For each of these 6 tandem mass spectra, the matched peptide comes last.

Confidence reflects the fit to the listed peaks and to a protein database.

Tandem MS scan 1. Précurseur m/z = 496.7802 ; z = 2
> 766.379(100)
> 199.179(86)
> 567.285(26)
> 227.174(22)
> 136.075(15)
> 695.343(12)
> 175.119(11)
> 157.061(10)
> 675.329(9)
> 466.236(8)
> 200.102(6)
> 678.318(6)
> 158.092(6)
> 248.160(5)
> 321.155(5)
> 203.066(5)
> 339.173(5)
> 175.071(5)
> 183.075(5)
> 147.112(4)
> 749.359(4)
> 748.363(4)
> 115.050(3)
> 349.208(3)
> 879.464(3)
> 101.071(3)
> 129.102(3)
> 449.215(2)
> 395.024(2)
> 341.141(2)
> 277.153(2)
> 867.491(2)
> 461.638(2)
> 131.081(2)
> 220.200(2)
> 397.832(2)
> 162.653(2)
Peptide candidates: {"LIAQTGAYR": "99%"}
Fragment assignments:
> 766.379(100) "y7"
> 199.179(86) "a2"
> 567.285(26) "y5"
> 227.174(22) "b2"
> 136.075(15) "immonium Y"
> 695.343(12) "y6"
> 175.119(11) "y1"
> 157.061(10) "?"
> 675.329(9) "?"
> 466.236(8) "y4"
> 200.102(6) "internal AQ"
> 678.318(6) "y6-NH3"
> 158.092(6) "y1-NH3"
> 248.160(5) "?"
> 321.155(5) "y2-NH3"
> 203.066(5) "?"
> 339.173(5) "y6-H2O++"
> 175.071(5) "?"
> 183.075(5) "?"
> 147.112(4) "?"
> 749.359(4) "y7-NH3"
> 748.363(4) "y7-H2O"
> 115.050(3) "?"
> 349.208(3) "?"
> 879.464(3) "y8"
> 101.071(3) "immonium Q"
> 129.102(3) "?"
> 449.215(2) "y4-NH3"
> 395.024(2) "?"
> 341.141(2) "?"
> 277.153(2) "?"
> 867.491(2) "?"
> 461.638(2) "?"
> 131.081(2) "?"
> 220.200(2) "?"
> 397.832(2) "?"
> 162.653(2) "?"

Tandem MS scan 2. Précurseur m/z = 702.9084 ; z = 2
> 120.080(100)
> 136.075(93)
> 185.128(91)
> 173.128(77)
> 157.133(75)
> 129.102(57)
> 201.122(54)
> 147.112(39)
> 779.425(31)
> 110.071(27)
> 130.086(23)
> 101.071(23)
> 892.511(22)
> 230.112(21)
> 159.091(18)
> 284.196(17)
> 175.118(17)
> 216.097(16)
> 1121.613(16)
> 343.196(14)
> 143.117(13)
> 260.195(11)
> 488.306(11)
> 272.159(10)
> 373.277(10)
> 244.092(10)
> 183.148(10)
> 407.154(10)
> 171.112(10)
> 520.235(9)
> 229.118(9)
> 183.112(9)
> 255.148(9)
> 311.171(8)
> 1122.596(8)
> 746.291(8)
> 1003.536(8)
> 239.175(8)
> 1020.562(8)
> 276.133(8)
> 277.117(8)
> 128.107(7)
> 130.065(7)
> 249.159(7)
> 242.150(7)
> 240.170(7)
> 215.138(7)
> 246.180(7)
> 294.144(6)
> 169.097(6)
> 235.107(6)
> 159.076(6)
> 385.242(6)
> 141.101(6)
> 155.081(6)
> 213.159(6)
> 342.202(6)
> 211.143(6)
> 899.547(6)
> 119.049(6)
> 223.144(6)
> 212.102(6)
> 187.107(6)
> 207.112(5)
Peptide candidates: {"TVAAYLQELGLVK": "99%"}
Fragment assignments:
> 120.080(100) "?"
> 136.075(93) "immonium Y"
> 185.128(91) "?"
> 173.128(77) "a2"
> 157.133(75) "?"
> 129.102(57) "y1-H2O"
> 201.122(54) "b2"
> 147.112(39) "y1"
> 779.425(31) "?"
> 110.071(27) "?"
> 130.086(23) "y1-NH3"
> 101.071(23) "immonium Q"
> 892.511(22) "?"
> 230.112(21) "?"
> 159.091(18) "?"
> 284.196(17) "internal LGL"
> 175.118(17) "?"
> 216.097(16) "?"
> 1121.613(16) "?"
> 343.196(14) "b4"
> 143.117(13) "?"
> 260.195(11) "?"
> 488.306(11) "?"
> 272.159(10) "b3"
> 373.277(10) "?"
> 244.092(10) "?"
> 183.148(10) "?"
> 407.154(10) "?"
> 171.112(10) "?"
> 520.235(9) "?"
> 229.118(9) "?"
> 183.112(9) "b2-H2O"
> 255.148(9) "?"
> 311.171(8) "?"
> 1122.596(8) "?"
> 746.291(8) "?"
> 1003.536(8) "?"
> 239.175(8) "?"
> 1020.562(8) "?"
> 276.133(8) "?"
> 277.117(8) "?"
> 128.107(7) "?"
> 130.065(7) "?"
> 249.159(7) "?"
> 242.150(7) "internal VAA"
> 240.170(7) "?"
> 215.138(7) "?"
> 246.180(7) "y2"
> 294.144(6) "?"
> 169.097(6) "?"
> 235.107(6) "?"
> 159.076(6) "?"
> 385.242(6) "?"
> 141.101(6) "?"
> 155.081(6) "?"
> 213.159(6) "?"
> 342.202(6) "?"
> 211.143(6) "?"
> 899.547(6) "y8"
> 119.049(6) "?"
> 223.144(6) "?"
> 212.102(6) "?"
> 187.107(6) "?"
> 207.112(5) "?"

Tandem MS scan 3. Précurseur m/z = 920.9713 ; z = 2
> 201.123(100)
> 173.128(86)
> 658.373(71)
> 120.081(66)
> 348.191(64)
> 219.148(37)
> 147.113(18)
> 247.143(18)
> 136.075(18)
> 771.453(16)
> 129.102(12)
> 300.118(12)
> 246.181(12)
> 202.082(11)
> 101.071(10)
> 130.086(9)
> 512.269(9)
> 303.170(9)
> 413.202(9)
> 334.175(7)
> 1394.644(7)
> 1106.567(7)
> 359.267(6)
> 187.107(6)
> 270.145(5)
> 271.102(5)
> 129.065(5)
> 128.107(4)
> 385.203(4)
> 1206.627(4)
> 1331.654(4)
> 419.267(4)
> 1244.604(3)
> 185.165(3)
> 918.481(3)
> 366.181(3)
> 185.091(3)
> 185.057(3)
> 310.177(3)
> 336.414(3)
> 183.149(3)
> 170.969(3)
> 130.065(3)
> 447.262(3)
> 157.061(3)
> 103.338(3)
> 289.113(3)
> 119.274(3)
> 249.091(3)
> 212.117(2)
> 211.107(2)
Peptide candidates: {"TVFVSNSSTM(ox)LPSDLVK": "99%"}
Fragment assignments:
> 201.123(100) "b2"
> 173.128(86) "a2"
> 658.373(71) "y6"
> 120.081(66) "immonium F"
> 348.191(64) "b3"
> 219.148(37) "internal VF-CO"
> 147.113(18) "y1"
> 247.143(18) "internal VF"
> 136.075(18) "?"
> 771.453(16) "y7"
> 129.102(12) "y1-H2O"
> 300.118(12) "internal PSD"
> 246.181(12) "y2"
> 202.082(11) "internal SN"
> 101.071(10) "?"
> 130.086(9) "y1-NH3"
> 512.269(9) "internal PSDLV"
> 303.170(9) "?"
> 413.202(9) "internal LPSD"
> 334.175(7) "internal FVS"
> 1394.644(7) "?"
> 1106.567(7) "y10"
> 359.267(6) "y3"
> 187.107(6) "internal VS"
> 270.145(5) "?"
> 271.102(5) "internal SNS-H2O"
> 129.065(5) "?"
> 128.107(4) "?"
> 385.203(4) "?"
> 1206.627(4) "?"
> 1331.654(4) "?"
> 419.267(4) "a4"
> 1244.604(3) "?"
> 185.165(3) "?"
> 918.481(3) "y8"
> 366.181(3) "?"
> 185.091(3) "internal PS"
> 185.057(3) "?"
> 310.177(3) "?"
> 336.414(3) "?"
> 183.149(3) "?"
> 170.969(3) "?"
> 130.065(3) "?"
> 447.262(3) "b4"
> 157.061(3) "?"
> 103.338(3) "?"
> 289.113(3) "internal SNS"
> 119.274(3) "?"
> 249.091(3) "internal TM(ox)"
> 212.117(2) "?"
> 211.107(2) "?"

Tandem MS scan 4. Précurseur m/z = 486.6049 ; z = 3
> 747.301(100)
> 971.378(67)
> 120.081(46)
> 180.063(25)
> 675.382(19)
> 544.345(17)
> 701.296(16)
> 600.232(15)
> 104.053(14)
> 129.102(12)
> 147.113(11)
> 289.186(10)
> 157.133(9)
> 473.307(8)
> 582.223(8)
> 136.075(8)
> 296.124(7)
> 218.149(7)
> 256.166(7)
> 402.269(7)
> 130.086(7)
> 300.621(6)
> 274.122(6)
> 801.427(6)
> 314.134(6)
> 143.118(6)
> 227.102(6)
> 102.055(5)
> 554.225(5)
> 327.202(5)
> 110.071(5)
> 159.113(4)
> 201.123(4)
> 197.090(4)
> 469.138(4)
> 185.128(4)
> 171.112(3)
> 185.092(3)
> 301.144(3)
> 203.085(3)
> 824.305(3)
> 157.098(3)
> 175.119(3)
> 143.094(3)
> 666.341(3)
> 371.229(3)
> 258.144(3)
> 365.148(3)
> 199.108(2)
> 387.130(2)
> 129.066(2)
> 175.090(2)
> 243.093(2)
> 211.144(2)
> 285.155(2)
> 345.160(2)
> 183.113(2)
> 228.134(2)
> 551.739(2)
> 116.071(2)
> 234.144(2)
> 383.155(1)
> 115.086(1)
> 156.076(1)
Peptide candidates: {"LGISPESVMAAIAAK": "99%"}
Fragment assignments:
> 747.301(100) "?"
> 971.378(67) "?"
> 120.081(46) "?"
> 180.063(25) "?"
> 675.382(19) "y7"
> 544.345(17) "y6"
> 701.296(16) "?"
> 600.232(15) "?"
> 104.053(14) "immonium M"
> 129.102(12) "y1-H2O"
> 147.113(11) "y1"
> 289.186(10) "y3"
> 157.133(9) "?"
> 473.307(8) "y5"
> 582.223(8) "?"
> 136.075(8) "?"
> 296.124(7) "internal SPE-H2O"
> 218.149(7) "y2"
> 256.166(7) "internal AAI"
> 402.269(7) "y4"
> 130.086(7) "y1-NH3"
> 300.621(6) "?"
> 274.122(6) "internal MAA"
> 801.427(6) "?"
> 314.134(6) "internal SPE"
> 143.118(6) "a2"
> 227.102(6) "?"
> 102.055(5) "immonium E"
> 554.225(5) "?"
> 327.202(5) "internal AAIA"
> 110.071(5) "?"
> 159.113(4) "?"
> 201.123(4) "y2-NH3"
> 197.090(4) "?"
> 469.138(4) "?"
> 185.128(4) "?"
> 171.112(3) "b2"
> 185.092(3) "?"
> 301.144(3) "?"
> 203.085(3) "?"
> 824.305(3) "?"
> 157.098(3) "?"
> 175.119(3) "?"
> 143.094(3) "?"
> 666.341(3) "b7-H2O"
> 371.229(3) "b4"
> 258.144(3) "internal GIS"
> 365.148(3) "?"
> 199.108(2) "?"
> 387.130(2) "?"
> 129.066(2) "?"
> 175.090(2) "?"
> 243.093(2) "?"
> 211.144(2) "?"
> 285.155(2) "?"
> 345.160(2) "?"
> 183.113(2) "?"
> 228.134(2) "?"
> 551.739(2) "?"
> 116.071(2) "?"
> 234.144(2) "?"
> 383.155(1) "?"
> 115.086(1) "?"
> 156.076(1) "?"

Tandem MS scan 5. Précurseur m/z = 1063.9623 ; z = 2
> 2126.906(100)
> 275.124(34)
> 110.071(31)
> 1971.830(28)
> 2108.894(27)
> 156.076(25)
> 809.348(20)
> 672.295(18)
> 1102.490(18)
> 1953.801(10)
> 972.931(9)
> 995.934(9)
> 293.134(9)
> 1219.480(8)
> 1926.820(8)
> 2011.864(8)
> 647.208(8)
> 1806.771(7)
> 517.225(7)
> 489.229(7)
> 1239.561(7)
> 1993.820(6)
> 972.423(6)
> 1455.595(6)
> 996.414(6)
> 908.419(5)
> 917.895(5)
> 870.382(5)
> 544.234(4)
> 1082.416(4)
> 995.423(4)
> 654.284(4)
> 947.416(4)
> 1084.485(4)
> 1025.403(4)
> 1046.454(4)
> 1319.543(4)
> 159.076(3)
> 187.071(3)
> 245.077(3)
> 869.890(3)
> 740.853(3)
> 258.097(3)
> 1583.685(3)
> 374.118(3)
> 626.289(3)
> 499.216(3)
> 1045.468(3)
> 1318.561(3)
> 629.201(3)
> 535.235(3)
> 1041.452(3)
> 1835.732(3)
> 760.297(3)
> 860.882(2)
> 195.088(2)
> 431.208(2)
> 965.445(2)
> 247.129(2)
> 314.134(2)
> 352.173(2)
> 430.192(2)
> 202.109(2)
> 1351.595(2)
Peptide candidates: {"DASDEELQHGHVHGAGGHHH": "99%"}
Fragment assignments:
> 2126.906(100) "precursor"
> 275.124(34) "y2-H2O"
> 110.071(31) "immonium H"
> 1971.830(28) "b19"
> 2108.894(27) "?"
> 156.076(25) "y1"
> 809.348(20) "y8"
> 672.295(18) "y7"
> 1102.490(18) "y11"
> 1953.801(10) "b19-H2O"
> 972.931(9) "?"
> 995.934(9) "?"
> 293.134(9) "y2"
> 1219.480(8) "b11"
> 1926.820(8) "?"
> 2011.864(8) "y19"
> 647.208(8) "b6"
> 1806.771(7) "?"
> 517.225(7) "?"
> 489.229(7) "?"
> 1239.561(7) "y12"
> 1993.820(6) "?"
> 972.423(6) "?"
> 1455.595(6) "b13"
> 996.414(6) "?"
> 908.419(5) "y9"
> 917.895(5) "b18++"
> 870.382(5) "?"
> 544.234(4) "y5"
> 1082.416(4) "b10"
> 995.423(4) "?"
> 654.284(4) "?"
> 947.416(4) "?"
> 1084.485(4) "?"
> 1025.403(4) "b9"
> 1046.454(4) "?"
> 1319.543(4) "?"
> 159.076(3) "a2"
> 187.071(3) "b2"
> 245.077(3) "internal DE"
> 869.890(3) "y16++"
> 740.853(3) "y14++"
> 258.097(3) "?"
> 1583.685(3) "b15"
> 374.118(3) "internal DEE"
> 626.289(3) "?"
> 499.216(3) "?"
> 1045.468(3) "y10"
> 1318.561(3) "b12"
> 629.201(3) "b6-H2O"
> 535.235(3) "?"
> 1041.452(3) "?"
> 1835.732(3) "?"
> 760.297(3) "b7"
> 860.882(2) "y16-H2O++"
> 195.088(2) "internal HG"
> 431.208(2) "?"
> 965.445(2) "?"
> 247.129(2) "?"
> 314.134(2) "?"
> 352.173(2) "?"
> 430.192(2) "y3"
> 202.109(2) "?"
> 1351.595(2) "?"

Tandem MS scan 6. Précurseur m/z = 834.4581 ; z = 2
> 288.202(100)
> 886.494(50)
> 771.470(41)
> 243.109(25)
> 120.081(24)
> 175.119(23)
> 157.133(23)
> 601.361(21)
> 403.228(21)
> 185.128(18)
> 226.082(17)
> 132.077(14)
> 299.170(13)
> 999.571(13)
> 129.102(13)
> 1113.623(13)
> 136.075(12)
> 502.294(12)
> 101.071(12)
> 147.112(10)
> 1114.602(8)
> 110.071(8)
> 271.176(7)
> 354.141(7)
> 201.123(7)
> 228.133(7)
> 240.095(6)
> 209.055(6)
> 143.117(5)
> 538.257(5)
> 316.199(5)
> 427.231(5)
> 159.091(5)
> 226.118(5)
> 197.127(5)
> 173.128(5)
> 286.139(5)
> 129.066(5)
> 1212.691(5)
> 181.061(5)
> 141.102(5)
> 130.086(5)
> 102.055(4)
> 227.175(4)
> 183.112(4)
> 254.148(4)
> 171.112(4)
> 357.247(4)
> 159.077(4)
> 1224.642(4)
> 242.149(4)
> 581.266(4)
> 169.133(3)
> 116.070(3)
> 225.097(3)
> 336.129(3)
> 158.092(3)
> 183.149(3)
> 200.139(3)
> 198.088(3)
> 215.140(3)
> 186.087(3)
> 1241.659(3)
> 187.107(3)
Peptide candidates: {"ALNQQNIDGLVVDLR": "99%"}
Fragment assignments:
> 288.202(100) "y2"
> 886.494(50) "y8"
> 771.470(41) "y7"
> 243.109(25) "internal NQ"
> 120.081(24) "?"
> 175.119(23) "y1"
> 157.133(23) "a2"
> 601.361(21) "y5"
> 403.228(21) "y3"
> 185.128(18) "b2"
> 226.082(17) "?"
> 132.077(14) "?"
> 299.170(13) "b3"
> 999.571(13) "y9"
> 129.102(13) "?"
> 1113.623(13) "y10"
> 136.075(12) "?"
> 502.294(12) "y4"
> 101.071(12) "immonium Q"
> 147.112(10) "?"
> 1114.602(8) "?"
> 110.071(8) "?"
> 271.176(7) "a3"
> 354.141(7) "?"
> 201.123(7) "?"
> 228.133(7) "internal LN"
> 240.095(6) "?"
> 209.055(6) "?"
> 143.117(5) "internal GL-CO"
> 538.257(5) "b5-NH3"
> 316.199(5) "?"
> 427.231(5) "b4"
> 159.091(5) "?"
> 226.118(5) "?"
> 197.127(5) "?"
> 173.128(5) "?"
> 286.139(5) "internal IDG"
> 129.066(5) "?"
> 1212.691(5) "?"
> 181.061(5) "?"
> 141.102(5) "?"
> 130.086(5) "?"
> 102.055(4) "?"
> 227.175(4) "?"
> 183.112(4) "?"
> 254.148(4) "?"
> 171.112(4) "internal GL"
> 357.247(4) "?"
> 159.077(4) "?"
> 1224.642(4) "y11-NH3"
> 242.149(4) "?"
> 581.266(4) "?"
> 169.133(3) "?"
> 116.070(3) "?"
> 225.097(3) "?"
> 336.129(3) "?"
> 158.092(3) "y1-NH3"
> 183.149(3) "?"
> 200.139(3) "internal LN-CO"
> 198.088(3) "?"
> 215.140(3) "?"
> 186.087(3) "?"
> 1241.659(3) "?"
> 187.107(3) "?"

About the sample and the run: The digesting enzyme was trypsin. Spectra were acquired on Q Exactive. These are deconvoluted peaks, so an ion of higher charge, the precursor included, can appear at its 1+ m/z.